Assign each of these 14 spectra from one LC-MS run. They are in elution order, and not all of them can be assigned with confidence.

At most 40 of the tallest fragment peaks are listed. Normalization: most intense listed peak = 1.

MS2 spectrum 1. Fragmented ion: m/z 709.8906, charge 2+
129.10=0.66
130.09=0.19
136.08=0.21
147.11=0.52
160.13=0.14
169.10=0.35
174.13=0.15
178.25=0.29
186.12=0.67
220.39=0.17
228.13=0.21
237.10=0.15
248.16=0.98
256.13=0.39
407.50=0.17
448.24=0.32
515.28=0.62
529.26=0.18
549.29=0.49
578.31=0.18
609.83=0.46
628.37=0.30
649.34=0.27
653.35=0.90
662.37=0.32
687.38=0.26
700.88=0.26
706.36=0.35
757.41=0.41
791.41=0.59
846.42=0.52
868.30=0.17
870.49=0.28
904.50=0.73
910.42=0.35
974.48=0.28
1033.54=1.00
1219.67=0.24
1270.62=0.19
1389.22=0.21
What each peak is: none made
Possible identities: unknown
Neutral mass: 1417.767 Da

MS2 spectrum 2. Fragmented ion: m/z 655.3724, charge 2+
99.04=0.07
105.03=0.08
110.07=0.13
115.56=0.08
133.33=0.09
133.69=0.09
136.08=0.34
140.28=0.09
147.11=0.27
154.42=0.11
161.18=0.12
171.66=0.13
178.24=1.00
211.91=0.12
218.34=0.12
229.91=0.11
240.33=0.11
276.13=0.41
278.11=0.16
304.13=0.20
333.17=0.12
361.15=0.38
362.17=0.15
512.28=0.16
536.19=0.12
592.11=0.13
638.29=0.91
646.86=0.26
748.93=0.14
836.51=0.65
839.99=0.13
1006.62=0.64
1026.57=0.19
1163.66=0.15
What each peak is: imm(H) (110.07) | imm(Y) (136.08) | y1 (147.11) | a2 (276.13) | b2 (304.13) | b3 (361.15) | p-NH3^2+ (646.86) | y7 (836.51) | y9 (1006.62) | b9 (1026.57)
Possible identities:
* (+26.02)-NYGITVRPVHK | 0.75
Neutral mass: 1308.730 Da

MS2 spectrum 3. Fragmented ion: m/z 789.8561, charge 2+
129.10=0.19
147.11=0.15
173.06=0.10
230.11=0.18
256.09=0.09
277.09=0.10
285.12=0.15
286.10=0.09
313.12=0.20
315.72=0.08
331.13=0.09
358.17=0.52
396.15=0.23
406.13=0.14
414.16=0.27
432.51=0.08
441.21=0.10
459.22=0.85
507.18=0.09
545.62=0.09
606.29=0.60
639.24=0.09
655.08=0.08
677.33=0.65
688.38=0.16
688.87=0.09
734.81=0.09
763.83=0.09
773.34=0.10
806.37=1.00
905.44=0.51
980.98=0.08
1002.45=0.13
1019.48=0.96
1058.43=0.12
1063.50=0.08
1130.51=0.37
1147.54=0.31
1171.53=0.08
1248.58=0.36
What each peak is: y1-H2O (129.10) | y1 (147.11) | b2 (173.06) | TQ internal (230.11) | TGN(-17.03) internal (256.09) | b4-H2O (313.12) | b4 (331.13) | y4 (358.17) | b5-H2O (414.16) | y5-H2O (441.21) | y5 (459.22) | y6 (606.29) | y7 (677.33) | b8 (773.34) | y8 (806.37) | y9 (905.44) | y10-NH3 (1002.45) | y10 (1019.48) | y11-NH3 (1130.51) | y11 (1147.54) | y12 (1248.58)
Possible identities:
* GDGTTQNVEAFTGN(-17.03)GK | 0.70
Neutral mass: 1577.698 Da

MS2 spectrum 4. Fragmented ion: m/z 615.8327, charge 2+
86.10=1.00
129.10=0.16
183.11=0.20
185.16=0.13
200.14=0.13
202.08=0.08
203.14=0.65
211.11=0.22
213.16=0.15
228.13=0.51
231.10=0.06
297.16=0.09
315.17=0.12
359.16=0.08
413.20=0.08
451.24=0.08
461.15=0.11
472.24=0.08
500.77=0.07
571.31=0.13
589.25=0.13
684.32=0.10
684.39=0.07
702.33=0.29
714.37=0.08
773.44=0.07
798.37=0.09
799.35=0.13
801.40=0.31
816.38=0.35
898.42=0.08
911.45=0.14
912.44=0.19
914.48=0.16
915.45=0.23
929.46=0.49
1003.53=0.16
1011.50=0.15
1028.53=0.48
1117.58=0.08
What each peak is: imm(L/I) (86.10) | IV-CO internal (185.16) | a2 (200.14) | NS internal (202.08) | y2 (203.14) | b2-NH3 (211.11) | IV internal (213.16) | b2 (228.13) | SE(+14.02) internal (231.10) | b3-H2O (297.16) | b3 (315.17) | DDK internal (359.16) | SE(+14.02)DD internal (461.15) | DDKI internal (472.24) | b10^2+ (571.31) | y7 (773.44) | b7-H2O (798.37) | b7-NH3 (799.35) | b7 (816.38) | b8-H2O (911.45) | b8-NH3 (912.44) | b8 (929.46) | y9 (1003.53) | b9-NH3 (1011.50) | b9 (1028.53) | y10 (1117.58)
Possible identities:
* INSE(+14.02)DDKIVLA | 0.85
Neutral mass: 1229.651 Da

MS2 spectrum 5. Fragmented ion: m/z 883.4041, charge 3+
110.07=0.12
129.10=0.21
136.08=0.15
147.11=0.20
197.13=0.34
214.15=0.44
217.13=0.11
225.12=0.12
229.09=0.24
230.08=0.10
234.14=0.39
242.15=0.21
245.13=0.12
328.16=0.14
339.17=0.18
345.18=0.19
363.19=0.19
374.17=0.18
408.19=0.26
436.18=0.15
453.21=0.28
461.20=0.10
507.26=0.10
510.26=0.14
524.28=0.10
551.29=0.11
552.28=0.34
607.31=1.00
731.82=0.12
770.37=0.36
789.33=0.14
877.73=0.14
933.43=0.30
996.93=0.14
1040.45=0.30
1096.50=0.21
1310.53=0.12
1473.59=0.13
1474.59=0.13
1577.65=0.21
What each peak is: imm(H) (110.07) | y1-H2O (129.10) | imm(Y) (136.08) | y1 (147.11) | a2 (214.15) | PF-CO internal (217.13) | b2-NH3 (225.12) | NN internal (229.09) | DN internal (230.08) | y2 (234.14) | b2 (242.15) | PF internal (245.13) | NNV internal (328.16) | b3-NH3 (339.17) | y3-H2O (345.18) | y3 (363.19) | PFE internal (374.17) | YPF internal (408.19) | b4-NH3 (453.21) | PFES internal (461.20) | y4 (510.26) | b5-H2O (551.29) | b5-NH3 (552.28) | y5 (607.31) | y11^2+ (731.82) | y6 (770.37) | y12^2+ (789.33) | p-NH3^3+ (877.73) | y7 (933.43) | y17^2+ (996.93) | y18^2+ (1040.45) | y8 (1096.50) | y12 (1577.65)
Possible identities:
* QLNNVSGASSLN(+0.98)DNHYYYPFESK | 0.90
* QLNNVSGASSLNDN(+0.98)HYYYPFESK | 0.05
Same sequence; the site is what is uncertain.
Neutral mass: 2647.190 Da

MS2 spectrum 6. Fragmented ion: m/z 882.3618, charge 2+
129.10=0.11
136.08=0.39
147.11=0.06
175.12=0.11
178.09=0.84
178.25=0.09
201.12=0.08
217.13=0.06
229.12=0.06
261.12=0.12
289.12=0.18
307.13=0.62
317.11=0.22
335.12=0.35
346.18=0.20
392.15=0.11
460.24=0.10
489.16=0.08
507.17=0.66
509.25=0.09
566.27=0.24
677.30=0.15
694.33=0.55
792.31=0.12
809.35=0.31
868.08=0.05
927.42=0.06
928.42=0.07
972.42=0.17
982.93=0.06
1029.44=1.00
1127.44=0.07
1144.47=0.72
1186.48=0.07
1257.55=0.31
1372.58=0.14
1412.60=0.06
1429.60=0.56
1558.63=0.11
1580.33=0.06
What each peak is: imm(Y) (136.08) | y1 (175.12) | a1 (178.09) | DL-CO internal (201.12) | DL internal (229.12) | a2 (307.13) | b2-H2O (317.11) | b2 (335.12) | y3 (346.18) | b3 (392.15) | b4-H2O (489.16) | b4 (507.17) | y4 (509.25) | y5 (566.27) | y6-NH3 (677.30) | y6 (694.33) | y7 (809.35) | y8 (972.42) | y9 (1029.44) | y10-NH3 (1127.44) | y10 (1144.47) | y11 (1257.55) | y12 (1372.58) | y13 (1429.60) | y14 (1558.63)
Possible identities:
* (+42.01)-YEGDLDGYDQGYGNR | 0.85
Neutral mass: 1762.709 Da

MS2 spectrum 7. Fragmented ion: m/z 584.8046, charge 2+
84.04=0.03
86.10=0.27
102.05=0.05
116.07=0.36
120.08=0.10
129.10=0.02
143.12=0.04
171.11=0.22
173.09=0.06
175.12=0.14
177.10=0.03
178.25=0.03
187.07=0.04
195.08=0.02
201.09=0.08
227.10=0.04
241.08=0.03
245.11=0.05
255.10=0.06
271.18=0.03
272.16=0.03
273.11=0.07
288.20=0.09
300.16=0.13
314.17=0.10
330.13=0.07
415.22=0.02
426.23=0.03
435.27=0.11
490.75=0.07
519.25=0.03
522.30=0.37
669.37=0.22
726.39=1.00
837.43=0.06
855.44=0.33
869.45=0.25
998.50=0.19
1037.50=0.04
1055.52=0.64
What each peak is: imm(E-H2O) (84.04) | imm(L/I) (86.10) | imm(E) (102.05) | imm(F) (120.08) | a2 (143.12) | b2 (171.11) | GE(+14.02)-CO internal (173.09) | y1 (175.12) | EG internal (187.07) | GE(+14.02) internal (201.09) | E(+14.02)E-CO internal (245.11) | E(+14.02)E-H2O internal (255.10) | y2-NH3 (271.18) | E(+14.02)E internal (273.11) | y2 (288.20) | b3 (314.17) | GE(+14.02)E internal (330.13) | y3 (435.27) | y8-H2O^2+ (490.75) | y9-H2O^2+ (519.25) | y4 (522.30) | y5 (669.37) | y6 (726.39) | y7-H2O (837.43) | y7 (855.44) | y8 (998.50) | y9-H2O (1037.50) | y9 (1055.52)
Possible identities:
* LGE(+14.02)EGFSFLR | 0.85
Neutral mass: 1167.595 Da

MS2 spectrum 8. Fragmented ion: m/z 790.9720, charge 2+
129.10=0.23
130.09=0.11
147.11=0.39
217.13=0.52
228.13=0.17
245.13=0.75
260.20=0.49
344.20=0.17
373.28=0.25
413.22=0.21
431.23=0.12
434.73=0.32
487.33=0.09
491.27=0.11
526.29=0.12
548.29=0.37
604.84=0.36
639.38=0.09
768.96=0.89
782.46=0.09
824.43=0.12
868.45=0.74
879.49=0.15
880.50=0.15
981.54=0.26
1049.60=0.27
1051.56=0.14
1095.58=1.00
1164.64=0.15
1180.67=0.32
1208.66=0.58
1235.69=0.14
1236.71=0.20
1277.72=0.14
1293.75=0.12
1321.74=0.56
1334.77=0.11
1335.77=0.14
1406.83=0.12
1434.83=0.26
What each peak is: none made
Possible identities: none found
Neutral mass: 1579.929 Da

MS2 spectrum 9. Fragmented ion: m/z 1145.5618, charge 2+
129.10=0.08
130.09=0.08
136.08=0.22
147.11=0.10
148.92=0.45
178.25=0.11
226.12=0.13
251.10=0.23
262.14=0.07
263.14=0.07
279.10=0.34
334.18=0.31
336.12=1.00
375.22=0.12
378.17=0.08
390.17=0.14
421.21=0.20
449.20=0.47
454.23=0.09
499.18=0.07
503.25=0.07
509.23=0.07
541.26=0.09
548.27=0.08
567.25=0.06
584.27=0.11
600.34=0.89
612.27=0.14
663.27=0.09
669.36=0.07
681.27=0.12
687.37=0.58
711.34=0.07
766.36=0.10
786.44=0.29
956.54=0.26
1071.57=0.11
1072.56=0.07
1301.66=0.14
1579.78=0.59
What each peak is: y1-H2O (129.10) | y1-NH3 (130.09) | imm(Y) (136.08) | y1 (147.11) | PQ internal (226.12) | a2 (251.10) | y2 (262.14) | YV internal (263.14) | b2 (279.10) | y3 (375.22) | PQID internal (454.23) | y5 (600.34) | y6-H2O (669.36) | y6 (687.37) | y7 (786.44) | y9 (956.54) | y10 (1071.57) | y12 (1301.66)
Possible identities:
* DYALYVYVTEDGIVSPQIDK as its M+2 isotope | 0.90
Neutral mass: 2289.109 Da (M+2 peak)

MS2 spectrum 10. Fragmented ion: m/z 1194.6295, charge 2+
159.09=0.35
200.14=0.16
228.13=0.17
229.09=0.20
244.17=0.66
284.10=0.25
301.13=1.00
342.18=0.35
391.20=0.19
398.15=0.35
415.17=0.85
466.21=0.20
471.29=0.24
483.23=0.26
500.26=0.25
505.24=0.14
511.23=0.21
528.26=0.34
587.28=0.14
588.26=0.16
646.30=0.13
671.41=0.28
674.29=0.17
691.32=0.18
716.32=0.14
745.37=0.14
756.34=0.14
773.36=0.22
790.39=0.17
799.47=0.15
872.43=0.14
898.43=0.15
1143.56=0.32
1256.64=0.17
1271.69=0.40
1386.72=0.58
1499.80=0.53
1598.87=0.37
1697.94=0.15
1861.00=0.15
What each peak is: imm(W) (159.09) | NI-CO internal (200.14) | NI internal (228.13) | NN internal (229.09) | y2 (244.17) | b2-NH3 (284.10) | b2 (301.13) | NNI internal (342.18) | NIY internal (391.20) | b3-NH3 (398.15) | b3 (415.17) | y4 (471.29) | a4 (500.26) | NNIY internal (505.24) | b4-NH3 (511.23) | b4 (528.26) | y6 (671.41) | b5-NH3 (674.29) | b5 (691.32) | b6-NH3 (773.36) | b6 (790.39) | y7 (799.47) | b7-NH3 (872.43) | y12 (1271.69) | y13 (1386.72) | y14 (1499.80) | y15 (1598.87) | y16 (1697.94) | y17 (1861.00)
Possible identities:
* WNNIYVVLN(+0.98)GSTNLQSINIPK | 0.99
Neutral mass: 2387.244 Da

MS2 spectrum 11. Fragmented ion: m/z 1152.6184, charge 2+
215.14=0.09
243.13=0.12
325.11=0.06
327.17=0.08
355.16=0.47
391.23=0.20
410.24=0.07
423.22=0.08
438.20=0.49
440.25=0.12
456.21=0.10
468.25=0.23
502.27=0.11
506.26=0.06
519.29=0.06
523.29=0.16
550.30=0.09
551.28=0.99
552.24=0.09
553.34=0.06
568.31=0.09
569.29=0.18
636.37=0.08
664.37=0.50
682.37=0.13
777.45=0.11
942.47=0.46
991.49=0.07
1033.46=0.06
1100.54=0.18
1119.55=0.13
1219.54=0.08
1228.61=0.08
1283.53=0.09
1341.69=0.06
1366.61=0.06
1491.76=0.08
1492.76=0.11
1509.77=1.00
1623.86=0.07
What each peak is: LT internal (215.14) | IN(-17.03)SG internal (355.16) | y3 (391.23) | PALQ internal (410.24) | a5 (440.25) | b5 (468.25) | y4-NH3 (502.27) | y4 (519.29) | PYYQ internal (552.24) | PALQGT internal (568.31) | b7-H2O (664.37) | b7 (682.37) | b8-H2O (777.45) | y7 (942.47) | y9 (1100.54) | y10 (1228.61) | y11 (1341.69) | y13-H2O (1491.76) | y13-NH3 (1492.76) | y13 (1509.77)
Possible identities:
* IIN(-17.03)SGLTIPALQGTPYYQPFK | 0.30
Neutral mass: 2303.222 Da

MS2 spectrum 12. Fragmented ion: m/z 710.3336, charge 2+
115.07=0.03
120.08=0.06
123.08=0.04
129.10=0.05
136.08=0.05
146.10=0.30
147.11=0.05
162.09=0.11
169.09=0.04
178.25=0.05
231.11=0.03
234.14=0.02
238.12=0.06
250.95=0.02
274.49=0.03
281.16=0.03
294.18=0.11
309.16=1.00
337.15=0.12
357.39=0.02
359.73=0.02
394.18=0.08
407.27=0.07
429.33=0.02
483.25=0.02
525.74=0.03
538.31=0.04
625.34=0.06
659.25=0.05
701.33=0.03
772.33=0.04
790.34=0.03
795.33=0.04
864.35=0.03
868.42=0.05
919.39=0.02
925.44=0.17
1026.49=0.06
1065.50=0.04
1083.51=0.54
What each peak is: imm(F) (120.08) | y1-H2O (129.10) | imm(Y) (136.08) | y1 (147.11) | a1 (162.09) | y2 (294.18) | a2 (309.16) | b2 (337.15) | b3 (394.18) | y3 (407.27) | y4 (538.31) | y5 (625.34) | p-H2O^2+ (701.33) | b7 (795.33) | b8-H2O (864.35) | y7 (868.42) | y8 (925.44) | y9 (1026.49) | y10-H2O (1065.50) | y10 (1083.51)
Possible identities:
* (+26.02)-YFGTGNESMLFK | 0.55
Neutral mass: 1418.653 Da

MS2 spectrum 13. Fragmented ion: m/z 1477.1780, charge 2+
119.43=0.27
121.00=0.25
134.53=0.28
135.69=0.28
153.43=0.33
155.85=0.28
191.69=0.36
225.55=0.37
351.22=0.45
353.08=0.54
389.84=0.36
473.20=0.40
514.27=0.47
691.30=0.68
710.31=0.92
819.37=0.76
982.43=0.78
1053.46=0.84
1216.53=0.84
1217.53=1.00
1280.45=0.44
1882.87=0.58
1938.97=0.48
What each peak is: y6 (691.30) | b6-H2O (710.31) | y7 (819.37) | y8 (982.43) | y9 (1053.46) | y10 (1216.53) | y10 13C (1217.53) | y16 (1882.87)
Possible identities:
* EQDQNLTEIAYFATIYAYQN(-17.03)NDFAK | 0.20
* EQDQNLTEIAYFATIYAYQNN(-17.03)DFAK | 0.20
Same sequence; the site is what is uncertain.
Neutral mass: 2952.341 Da

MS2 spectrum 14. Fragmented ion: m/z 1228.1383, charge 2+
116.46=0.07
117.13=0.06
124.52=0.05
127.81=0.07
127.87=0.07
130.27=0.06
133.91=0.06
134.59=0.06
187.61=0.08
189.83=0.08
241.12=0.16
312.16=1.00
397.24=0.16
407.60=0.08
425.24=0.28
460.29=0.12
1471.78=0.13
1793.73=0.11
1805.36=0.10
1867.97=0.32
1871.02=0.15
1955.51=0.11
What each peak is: b2 (241.12) | b3 (312.16) | a4 (397.24) | b4 (425.24) | y4 (460.29) | y13 (1471.78) | y17 (1867.97)
Possible identities:
* (+26.02)-VDALYPADIDNEELNALLTAIR | 0.40
Neutral mass: 2454.262 Da

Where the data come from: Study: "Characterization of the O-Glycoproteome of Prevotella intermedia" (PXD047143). Biological source: Prevotella intermedia ATCC 25611 = DSM 20706. Prevotella intermedia was fractionated into membrane, soluble, detergent-extracted inner membrane and outer membrane vesicle samples to characterise its O-glycoproteome. Some membrane and vesicle samples were partially deglycosylated with trifluoromethanesulfonic acid. Proteins were separated by SDS-PAGE into 12 gel segments, digested and analysed by LC-MS/MS. Recorded for this sample: strain: ATCC 25611. enzyme=trypsin. Analysis was carried out on Orbitrap Fusion Lumos.